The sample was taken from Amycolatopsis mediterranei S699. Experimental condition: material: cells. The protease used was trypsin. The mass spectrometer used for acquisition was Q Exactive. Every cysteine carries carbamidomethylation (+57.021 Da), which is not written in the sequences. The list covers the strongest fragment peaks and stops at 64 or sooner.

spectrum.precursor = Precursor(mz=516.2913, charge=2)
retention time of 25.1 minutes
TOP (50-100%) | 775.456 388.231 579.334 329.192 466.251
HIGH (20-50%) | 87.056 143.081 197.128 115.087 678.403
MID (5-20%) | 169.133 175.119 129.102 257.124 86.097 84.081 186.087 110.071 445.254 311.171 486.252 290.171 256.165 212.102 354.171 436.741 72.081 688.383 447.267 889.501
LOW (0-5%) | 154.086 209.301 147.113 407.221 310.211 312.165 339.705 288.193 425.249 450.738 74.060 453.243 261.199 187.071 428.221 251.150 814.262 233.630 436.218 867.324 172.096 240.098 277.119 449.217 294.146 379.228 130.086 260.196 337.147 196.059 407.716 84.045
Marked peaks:
175.119	y1 +R
329.192	y3 +PG
466.251	y4 +H
579.334	y5 +I
290.171	y5++
678.403	y6 +V
339.705	y6++
775.456	y7 +P
388.231	y7++
889.501	y8 +N
445.254	y8++
143.081	b2 +AA
257.124	b3 +N
453.243	b5 +PV
312.165	y3-NH3
436.741	y8-NH3++
240.098	b3-NH3
337.147	b4-NH3
436.218	b5-NH3
115.087	a2
425.249	a5
169.133	internal PV-CO
186.087	internal AN
197.128	internal PV
212.102	internal NP
251.150	internal IH
310.211	internal PVI
311.171	internal NPV
447.267	internal PVIH
72.081	Imm-V
86.097	Imm-L/I
87.056	Imm-N
110.071	Imm-H
Call: AANPVIHPGR
Confidence: very high
Monoisotopic mass: 1030.5672 Da
Precursor error: +0.8 ppm
Intensity explained: 84%
Backbone bonds with an ion: 7 of 9
Source protein: Ppx/GppA family phosphatase (RAM_42090, A0A9R0P638)
Organism: Amycolatopsis mediterranei
Order not shown by the fragments: P8-G9